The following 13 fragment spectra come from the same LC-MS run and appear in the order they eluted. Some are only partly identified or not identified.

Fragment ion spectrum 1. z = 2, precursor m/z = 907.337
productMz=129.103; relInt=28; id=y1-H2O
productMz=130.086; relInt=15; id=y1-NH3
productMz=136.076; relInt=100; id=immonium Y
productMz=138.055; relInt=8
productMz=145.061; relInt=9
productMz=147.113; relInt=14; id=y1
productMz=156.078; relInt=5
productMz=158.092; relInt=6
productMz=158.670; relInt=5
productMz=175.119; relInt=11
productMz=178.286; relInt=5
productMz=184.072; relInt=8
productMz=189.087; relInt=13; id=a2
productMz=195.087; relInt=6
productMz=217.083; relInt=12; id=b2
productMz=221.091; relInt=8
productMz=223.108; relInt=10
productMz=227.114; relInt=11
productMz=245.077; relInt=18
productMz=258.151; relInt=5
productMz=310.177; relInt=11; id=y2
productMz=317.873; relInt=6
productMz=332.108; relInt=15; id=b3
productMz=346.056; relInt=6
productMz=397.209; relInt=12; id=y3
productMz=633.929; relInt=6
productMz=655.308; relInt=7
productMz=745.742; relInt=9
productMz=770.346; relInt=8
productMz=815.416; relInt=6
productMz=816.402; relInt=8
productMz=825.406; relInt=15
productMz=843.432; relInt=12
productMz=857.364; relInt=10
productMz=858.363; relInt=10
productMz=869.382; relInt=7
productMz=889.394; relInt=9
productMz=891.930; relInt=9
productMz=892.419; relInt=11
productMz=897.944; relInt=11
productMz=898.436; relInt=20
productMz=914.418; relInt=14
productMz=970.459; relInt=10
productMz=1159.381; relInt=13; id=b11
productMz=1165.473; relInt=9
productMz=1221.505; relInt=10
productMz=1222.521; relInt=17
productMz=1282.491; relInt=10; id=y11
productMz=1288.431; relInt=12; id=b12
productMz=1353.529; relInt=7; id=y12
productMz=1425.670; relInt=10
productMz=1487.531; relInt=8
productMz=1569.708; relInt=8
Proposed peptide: SEDEAGC[+57.0215]SSVDEESYK with a sodium ion in place of a proton (+21.982 Da) (unlocalised) - very likely

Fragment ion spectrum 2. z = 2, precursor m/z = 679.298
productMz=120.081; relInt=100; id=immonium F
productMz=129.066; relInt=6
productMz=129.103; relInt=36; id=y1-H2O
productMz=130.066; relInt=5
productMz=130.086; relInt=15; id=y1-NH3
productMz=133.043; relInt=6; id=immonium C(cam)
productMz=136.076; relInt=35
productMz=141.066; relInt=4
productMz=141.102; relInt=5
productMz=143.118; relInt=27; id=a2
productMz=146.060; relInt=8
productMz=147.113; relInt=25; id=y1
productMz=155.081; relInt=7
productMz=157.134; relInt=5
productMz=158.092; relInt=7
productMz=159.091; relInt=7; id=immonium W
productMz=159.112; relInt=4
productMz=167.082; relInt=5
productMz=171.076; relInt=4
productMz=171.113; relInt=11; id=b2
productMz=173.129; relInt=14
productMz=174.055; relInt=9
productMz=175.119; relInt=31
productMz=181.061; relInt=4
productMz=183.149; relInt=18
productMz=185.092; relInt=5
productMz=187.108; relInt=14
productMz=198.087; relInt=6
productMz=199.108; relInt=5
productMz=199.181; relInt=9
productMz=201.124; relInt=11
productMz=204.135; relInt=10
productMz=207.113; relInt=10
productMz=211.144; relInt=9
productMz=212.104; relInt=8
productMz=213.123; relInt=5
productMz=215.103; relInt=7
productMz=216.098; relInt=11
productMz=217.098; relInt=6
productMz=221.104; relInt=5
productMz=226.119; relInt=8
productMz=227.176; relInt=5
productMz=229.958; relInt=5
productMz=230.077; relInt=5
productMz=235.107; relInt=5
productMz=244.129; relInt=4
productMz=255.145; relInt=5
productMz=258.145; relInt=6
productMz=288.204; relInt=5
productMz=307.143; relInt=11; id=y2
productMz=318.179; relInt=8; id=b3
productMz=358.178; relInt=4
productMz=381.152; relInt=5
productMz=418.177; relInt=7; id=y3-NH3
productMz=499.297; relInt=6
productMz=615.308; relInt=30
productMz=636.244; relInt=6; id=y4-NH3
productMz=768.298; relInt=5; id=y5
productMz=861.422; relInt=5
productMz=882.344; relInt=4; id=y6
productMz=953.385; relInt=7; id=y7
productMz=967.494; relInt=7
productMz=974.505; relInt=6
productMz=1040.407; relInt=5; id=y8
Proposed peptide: GLFSANDW[+31.9898]QC[+57.0215]K - very likely

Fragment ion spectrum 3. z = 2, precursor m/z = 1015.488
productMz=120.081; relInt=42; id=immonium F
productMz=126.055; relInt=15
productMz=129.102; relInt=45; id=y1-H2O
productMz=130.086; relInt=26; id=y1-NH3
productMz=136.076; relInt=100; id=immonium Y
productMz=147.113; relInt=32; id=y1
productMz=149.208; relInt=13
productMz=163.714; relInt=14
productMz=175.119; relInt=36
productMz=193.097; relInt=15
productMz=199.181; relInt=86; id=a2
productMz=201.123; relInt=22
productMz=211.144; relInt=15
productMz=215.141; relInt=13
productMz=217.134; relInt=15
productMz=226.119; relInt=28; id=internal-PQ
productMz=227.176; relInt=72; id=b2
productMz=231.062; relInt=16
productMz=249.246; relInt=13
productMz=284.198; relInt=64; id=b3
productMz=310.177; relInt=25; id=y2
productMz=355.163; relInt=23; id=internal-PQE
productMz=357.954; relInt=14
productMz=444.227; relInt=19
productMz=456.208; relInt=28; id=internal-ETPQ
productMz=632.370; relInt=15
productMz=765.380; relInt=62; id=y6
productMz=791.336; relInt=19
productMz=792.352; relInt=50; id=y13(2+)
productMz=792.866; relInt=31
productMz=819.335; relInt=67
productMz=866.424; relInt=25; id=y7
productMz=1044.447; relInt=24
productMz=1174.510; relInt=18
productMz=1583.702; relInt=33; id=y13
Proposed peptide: LIGYPPFC[+57.0215]SETPQETYK - very likely

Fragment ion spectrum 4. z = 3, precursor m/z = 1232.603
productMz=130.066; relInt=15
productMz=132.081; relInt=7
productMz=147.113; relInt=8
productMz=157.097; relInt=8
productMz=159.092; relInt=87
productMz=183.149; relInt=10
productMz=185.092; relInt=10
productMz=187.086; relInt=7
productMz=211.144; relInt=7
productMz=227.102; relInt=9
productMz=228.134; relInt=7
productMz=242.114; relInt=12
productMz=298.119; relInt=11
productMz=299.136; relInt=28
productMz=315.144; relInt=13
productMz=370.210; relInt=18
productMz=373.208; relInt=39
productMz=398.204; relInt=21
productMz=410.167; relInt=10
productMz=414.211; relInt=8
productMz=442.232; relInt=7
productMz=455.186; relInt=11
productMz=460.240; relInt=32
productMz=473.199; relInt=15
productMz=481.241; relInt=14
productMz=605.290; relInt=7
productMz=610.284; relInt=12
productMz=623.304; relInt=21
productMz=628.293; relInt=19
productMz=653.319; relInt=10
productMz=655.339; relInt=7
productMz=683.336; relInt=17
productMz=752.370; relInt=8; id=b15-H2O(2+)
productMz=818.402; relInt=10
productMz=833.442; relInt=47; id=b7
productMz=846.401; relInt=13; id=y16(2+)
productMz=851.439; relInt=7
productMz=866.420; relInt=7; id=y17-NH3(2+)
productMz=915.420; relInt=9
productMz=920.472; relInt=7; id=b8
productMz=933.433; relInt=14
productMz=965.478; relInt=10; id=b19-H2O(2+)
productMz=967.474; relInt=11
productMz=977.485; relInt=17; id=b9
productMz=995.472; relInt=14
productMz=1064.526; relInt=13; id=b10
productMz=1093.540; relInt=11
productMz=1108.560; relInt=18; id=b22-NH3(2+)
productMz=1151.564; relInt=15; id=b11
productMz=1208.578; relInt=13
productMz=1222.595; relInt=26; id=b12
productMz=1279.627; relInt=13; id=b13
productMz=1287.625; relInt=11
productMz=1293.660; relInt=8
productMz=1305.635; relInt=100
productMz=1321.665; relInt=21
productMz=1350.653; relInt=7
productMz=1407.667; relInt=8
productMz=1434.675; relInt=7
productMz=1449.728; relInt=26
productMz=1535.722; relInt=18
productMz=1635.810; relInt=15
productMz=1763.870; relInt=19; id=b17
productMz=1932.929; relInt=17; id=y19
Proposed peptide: LRT[+79.9663]ALPTSGSSAGELELLAGEVPARSPGAFDM[+15.9949]SGVR - long shot; else LRTALPT[+79.9663]SGSSAGELELLAGEVPARSPGAFDM[+15.9949]SGVR - long shot; else LRTALPTS[+79.9663]GSSAGELELLAGEVPARSPGAFDM[+15.9949]SGVR - long shot

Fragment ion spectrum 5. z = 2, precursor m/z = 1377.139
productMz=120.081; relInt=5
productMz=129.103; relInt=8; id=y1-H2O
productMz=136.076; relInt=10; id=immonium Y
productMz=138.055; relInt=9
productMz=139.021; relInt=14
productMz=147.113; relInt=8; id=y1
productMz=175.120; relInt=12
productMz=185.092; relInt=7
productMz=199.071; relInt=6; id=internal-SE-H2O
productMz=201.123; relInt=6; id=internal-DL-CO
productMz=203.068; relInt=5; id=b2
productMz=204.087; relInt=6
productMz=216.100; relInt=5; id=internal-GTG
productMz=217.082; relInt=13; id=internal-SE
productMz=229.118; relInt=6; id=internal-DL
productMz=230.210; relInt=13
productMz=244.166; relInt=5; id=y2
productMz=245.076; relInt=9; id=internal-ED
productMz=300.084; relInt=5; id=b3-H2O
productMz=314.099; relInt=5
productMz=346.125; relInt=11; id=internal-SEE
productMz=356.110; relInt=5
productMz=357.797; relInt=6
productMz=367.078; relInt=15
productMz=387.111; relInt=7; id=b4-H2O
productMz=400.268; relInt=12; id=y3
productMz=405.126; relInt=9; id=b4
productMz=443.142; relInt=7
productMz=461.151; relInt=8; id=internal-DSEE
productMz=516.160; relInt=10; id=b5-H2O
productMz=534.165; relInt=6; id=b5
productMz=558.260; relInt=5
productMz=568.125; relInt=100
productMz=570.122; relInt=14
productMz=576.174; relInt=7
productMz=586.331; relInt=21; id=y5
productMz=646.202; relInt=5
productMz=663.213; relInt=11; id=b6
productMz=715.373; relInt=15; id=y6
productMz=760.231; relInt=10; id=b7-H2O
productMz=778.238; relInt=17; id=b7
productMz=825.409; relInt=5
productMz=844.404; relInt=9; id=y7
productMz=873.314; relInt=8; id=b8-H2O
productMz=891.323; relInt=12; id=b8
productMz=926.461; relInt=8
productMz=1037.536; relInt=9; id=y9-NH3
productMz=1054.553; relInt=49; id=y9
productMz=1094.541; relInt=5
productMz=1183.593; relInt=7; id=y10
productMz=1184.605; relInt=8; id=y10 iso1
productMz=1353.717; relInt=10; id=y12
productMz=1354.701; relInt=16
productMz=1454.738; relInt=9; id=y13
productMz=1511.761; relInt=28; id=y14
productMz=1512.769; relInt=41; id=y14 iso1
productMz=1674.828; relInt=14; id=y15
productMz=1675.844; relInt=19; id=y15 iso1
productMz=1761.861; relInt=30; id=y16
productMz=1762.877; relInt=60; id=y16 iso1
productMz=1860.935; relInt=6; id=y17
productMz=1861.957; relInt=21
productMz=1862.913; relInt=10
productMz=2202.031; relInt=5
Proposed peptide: DSDSEEDLVSYGTGLEPLEEGERPK as its M+2 isotope - near certain

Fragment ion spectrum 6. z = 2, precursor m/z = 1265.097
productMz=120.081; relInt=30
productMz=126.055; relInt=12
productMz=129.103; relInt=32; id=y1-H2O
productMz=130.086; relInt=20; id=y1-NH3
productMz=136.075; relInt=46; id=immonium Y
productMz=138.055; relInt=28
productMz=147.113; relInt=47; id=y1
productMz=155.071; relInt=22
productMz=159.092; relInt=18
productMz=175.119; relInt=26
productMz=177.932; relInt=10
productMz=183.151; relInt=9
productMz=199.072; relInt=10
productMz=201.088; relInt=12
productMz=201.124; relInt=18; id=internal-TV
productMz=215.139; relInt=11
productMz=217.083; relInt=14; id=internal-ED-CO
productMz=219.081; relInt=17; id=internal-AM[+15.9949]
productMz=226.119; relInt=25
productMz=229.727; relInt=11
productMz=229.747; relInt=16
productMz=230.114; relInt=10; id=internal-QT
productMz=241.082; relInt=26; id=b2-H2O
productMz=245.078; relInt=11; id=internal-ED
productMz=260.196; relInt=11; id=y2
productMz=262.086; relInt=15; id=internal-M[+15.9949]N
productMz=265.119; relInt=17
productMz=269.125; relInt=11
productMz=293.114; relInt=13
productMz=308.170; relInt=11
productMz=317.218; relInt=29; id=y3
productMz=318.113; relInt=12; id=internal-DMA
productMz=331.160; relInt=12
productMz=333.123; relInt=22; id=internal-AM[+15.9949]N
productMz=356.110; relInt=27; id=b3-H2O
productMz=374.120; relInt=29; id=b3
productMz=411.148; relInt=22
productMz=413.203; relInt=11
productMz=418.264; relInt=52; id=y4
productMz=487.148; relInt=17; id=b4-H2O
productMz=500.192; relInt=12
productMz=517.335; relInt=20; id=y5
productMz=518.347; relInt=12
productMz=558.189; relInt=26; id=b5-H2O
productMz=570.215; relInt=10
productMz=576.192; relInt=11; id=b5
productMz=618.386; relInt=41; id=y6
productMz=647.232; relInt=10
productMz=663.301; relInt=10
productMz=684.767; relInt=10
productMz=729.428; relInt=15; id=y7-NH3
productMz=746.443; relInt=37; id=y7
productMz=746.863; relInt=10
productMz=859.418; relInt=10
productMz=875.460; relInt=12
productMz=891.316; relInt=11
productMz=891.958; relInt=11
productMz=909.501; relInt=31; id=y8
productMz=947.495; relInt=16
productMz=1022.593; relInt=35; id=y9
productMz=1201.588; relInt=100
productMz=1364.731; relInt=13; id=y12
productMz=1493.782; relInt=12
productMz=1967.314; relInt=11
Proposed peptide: EEDMAM[+15.9949]NAQQDNILYQTVTGLK as its M+1 isotope - toss-up; else EEDMAM[+15.9949]NAQQ[+0.9840]DNILYQTVTGLK - long shot

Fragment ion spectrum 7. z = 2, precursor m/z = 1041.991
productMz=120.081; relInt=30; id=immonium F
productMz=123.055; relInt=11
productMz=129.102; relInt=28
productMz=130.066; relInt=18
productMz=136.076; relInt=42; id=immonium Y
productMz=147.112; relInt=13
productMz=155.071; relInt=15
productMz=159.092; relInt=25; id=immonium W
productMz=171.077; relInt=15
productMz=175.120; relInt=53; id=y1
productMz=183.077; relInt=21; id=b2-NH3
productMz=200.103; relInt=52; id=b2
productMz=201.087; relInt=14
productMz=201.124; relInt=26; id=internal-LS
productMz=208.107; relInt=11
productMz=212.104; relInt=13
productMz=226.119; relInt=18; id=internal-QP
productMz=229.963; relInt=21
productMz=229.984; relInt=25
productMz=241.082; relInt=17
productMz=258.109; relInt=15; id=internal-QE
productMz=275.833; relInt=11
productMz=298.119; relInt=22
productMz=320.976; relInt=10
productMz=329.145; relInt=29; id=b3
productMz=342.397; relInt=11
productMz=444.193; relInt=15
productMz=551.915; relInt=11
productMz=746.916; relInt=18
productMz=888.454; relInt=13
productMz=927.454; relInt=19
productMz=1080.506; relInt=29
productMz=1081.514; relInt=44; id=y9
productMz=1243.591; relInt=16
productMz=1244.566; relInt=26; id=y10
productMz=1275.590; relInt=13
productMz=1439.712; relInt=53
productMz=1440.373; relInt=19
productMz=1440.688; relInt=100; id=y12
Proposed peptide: AQEWQPVYPMSQ[+0.9840]LSFDR - likely; else AQEWQPVYPMSQLSFDR as its M+1 isotope - long shot

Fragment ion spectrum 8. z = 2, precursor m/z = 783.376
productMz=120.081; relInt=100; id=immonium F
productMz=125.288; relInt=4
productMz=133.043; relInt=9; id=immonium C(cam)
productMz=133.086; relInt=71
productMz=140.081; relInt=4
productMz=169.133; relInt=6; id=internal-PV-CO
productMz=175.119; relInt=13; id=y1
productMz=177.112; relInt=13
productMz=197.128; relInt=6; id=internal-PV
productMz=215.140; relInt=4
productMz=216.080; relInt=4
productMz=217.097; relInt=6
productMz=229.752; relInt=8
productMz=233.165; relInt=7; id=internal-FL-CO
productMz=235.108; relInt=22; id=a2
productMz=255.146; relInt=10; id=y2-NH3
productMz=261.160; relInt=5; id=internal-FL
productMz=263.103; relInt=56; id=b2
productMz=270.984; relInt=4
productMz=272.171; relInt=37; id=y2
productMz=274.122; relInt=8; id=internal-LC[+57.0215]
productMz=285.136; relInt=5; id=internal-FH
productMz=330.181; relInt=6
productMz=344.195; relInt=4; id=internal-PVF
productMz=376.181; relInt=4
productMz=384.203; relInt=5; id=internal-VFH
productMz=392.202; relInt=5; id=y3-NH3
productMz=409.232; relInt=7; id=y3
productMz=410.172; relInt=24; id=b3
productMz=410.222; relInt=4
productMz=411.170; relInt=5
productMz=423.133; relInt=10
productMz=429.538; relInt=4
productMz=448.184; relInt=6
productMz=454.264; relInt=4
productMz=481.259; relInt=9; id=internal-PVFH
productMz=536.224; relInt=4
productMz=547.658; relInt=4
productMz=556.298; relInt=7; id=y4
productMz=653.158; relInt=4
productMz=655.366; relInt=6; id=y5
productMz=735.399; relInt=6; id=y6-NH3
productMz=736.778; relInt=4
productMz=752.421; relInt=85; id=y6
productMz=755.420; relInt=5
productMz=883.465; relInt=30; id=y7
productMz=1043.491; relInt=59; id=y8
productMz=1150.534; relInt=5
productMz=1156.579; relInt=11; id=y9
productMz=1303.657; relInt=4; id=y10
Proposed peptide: FDFLC[+57.0215]MPVFHPR - near certain

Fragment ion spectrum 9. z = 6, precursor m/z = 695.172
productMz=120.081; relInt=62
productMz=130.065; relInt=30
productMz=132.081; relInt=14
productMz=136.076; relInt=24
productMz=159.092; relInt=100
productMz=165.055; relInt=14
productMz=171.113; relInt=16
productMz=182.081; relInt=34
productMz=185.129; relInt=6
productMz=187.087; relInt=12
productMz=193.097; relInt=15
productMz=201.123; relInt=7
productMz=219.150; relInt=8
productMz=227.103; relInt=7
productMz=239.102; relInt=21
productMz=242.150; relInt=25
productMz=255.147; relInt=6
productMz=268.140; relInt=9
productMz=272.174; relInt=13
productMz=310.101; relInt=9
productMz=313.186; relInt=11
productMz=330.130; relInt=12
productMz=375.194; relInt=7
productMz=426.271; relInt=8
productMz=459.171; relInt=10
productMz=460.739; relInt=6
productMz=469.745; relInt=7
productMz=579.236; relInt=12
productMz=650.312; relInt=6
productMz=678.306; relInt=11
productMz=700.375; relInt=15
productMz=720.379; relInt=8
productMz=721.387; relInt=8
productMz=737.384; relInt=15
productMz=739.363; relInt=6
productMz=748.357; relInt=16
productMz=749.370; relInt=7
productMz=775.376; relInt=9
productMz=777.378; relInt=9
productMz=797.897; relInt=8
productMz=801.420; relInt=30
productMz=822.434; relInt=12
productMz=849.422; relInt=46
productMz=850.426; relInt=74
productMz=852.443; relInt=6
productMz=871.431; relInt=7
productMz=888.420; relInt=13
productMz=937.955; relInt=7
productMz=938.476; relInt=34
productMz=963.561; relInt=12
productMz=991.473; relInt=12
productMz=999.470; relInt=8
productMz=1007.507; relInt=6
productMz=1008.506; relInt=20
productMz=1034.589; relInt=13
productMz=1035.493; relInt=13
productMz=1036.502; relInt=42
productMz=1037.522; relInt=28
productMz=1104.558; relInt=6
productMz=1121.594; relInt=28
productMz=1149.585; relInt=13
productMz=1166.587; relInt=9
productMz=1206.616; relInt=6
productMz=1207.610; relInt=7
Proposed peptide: no peptide assigned

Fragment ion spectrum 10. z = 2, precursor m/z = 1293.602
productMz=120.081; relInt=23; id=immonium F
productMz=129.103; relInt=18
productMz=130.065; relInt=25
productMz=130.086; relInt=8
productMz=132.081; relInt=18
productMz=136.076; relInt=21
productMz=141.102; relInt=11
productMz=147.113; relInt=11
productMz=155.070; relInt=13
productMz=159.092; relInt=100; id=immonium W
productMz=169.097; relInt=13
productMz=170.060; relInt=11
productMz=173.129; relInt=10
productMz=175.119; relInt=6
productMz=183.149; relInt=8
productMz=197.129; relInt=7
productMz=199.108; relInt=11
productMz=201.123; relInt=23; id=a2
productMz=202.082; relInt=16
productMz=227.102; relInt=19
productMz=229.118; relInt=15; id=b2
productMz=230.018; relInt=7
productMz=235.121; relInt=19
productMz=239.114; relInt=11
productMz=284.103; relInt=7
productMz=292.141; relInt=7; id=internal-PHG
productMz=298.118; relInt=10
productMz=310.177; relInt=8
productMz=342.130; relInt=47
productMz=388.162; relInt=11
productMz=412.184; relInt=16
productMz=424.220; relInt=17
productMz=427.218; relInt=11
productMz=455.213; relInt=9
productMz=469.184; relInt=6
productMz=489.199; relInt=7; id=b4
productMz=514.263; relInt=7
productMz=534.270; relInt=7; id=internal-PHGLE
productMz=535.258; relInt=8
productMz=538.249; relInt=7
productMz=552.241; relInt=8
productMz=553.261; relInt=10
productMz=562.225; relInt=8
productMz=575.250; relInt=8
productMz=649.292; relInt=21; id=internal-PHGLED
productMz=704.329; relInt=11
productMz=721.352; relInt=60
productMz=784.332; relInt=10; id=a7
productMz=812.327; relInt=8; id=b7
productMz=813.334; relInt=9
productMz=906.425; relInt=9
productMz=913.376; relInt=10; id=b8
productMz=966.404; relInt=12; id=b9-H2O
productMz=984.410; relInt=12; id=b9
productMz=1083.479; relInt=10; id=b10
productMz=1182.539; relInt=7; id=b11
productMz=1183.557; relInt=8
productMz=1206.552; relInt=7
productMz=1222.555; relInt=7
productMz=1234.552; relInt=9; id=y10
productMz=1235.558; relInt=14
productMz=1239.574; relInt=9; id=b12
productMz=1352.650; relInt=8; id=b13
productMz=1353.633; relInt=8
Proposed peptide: VEMEDAHTAVVGIPHGLEDWSFF - very likely

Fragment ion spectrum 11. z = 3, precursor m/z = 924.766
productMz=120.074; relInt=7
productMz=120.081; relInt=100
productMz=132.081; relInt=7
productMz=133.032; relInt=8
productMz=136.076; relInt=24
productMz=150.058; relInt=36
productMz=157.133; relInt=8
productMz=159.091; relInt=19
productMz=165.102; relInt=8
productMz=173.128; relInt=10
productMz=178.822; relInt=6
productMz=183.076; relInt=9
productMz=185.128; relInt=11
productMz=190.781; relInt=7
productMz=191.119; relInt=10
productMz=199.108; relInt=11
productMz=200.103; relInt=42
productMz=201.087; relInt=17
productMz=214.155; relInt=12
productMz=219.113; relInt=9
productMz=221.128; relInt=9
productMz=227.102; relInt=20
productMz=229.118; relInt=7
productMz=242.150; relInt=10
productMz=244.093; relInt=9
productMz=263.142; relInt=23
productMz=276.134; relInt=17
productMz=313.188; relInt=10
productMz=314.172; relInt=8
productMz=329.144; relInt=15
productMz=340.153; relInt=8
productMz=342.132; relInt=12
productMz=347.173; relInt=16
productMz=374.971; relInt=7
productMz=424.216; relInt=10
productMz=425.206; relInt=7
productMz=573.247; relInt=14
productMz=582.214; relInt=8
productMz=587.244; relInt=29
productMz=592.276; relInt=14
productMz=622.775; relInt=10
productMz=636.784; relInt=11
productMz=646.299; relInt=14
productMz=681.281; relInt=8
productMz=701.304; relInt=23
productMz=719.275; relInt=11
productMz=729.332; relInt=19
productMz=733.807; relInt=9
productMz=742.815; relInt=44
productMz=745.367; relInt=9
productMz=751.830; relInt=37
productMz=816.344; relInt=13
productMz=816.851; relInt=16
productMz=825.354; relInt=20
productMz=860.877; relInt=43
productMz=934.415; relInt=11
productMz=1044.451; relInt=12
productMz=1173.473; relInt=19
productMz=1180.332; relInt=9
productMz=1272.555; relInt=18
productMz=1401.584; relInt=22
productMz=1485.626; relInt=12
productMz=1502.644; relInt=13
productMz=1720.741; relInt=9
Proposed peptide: no peptide assigned

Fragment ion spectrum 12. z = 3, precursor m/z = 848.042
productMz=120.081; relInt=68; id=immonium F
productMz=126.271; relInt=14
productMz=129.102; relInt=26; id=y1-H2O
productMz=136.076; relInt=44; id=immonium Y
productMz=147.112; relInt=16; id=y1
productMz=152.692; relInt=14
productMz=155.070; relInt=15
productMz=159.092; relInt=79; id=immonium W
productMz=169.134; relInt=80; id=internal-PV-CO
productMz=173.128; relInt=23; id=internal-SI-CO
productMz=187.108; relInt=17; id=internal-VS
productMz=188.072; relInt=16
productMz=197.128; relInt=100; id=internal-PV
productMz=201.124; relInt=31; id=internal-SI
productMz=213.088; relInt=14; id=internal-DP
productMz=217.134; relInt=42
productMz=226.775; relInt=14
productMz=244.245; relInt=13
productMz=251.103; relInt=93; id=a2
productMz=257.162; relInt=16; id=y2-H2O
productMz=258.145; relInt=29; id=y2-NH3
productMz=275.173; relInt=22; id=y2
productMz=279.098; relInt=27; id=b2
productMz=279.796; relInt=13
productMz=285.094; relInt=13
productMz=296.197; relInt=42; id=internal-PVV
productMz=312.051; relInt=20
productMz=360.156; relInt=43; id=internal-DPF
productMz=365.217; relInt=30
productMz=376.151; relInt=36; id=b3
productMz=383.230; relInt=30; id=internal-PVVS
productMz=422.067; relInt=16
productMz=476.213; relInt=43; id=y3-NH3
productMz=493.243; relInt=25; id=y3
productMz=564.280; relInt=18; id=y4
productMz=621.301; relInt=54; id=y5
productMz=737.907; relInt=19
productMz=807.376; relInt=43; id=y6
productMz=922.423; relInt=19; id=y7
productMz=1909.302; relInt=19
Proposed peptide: DYPVVSIEDPFDQDDWGAW[+31.9898]QK - toss-up

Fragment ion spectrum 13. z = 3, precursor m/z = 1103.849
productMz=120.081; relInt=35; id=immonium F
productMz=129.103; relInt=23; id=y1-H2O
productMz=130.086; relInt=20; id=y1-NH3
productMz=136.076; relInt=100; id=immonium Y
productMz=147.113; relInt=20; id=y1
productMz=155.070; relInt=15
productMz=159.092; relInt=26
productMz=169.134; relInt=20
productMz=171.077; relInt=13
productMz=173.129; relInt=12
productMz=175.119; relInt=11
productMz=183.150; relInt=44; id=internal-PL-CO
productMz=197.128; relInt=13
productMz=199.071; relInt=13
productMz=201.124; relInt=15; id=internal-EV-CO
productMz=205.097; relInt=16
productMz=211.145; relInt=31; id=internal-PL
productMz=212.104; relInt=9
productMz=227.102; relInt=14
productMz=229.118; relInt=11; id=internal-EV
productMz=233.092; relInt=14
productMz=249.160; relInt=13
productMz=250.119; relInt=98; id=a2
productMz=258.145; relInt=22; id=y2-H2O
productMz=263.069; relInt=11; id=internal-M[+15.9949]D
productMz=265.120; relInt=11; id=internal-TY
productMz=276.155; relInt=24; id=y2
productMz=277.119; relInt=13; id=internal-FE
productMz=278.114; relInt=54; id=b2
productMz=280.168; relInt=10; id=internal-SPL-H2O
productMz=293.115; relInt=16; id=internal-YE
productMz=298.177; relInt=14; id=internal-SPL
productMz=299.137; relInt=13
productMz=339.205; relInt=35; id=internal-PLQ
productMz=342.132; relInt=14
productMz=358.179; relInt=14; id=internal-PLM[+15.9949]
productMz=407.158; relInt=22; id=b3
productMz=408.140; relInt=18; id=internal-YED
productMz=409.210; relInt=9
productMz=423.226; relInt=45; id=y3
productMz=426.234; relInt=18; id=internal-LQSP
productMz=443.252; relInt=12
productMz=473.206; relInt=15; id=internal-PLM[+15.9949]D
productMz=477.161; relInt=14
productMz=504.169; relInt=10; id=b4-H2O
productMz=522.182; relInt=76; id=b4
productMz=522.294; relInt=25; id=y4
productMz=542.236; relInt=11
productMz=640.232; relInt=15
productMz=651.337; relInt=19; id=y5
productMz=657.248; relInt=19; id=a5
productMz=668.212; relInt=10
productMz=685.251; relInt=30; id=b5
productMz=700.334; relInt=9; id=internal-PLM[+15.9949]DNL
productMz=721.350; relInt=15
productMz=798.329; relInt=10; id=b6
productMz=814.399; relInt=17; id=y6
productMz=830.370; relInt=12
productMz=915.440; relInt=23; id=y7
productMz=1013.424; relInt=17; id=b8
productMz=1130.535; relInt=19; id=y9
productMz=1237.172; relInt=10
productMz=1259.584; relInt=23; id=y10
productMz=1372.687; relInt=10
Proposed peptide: [+57.0215]-GYEDYLQSPLQPLM[+15.9949]DNLESQTYEVFEK - likely

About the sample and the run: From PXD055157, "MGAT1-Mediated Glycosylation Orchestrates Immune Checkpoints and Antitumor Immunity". Sample origin: Homo sapiens. Sample details: strain: MDA-MB-468; material: cell lysate; extract: anti-Flag immunopurification, on-bead digest. Cleaved with trypsin. Data were collected with HCD fragmentation on Q Exactive Plus.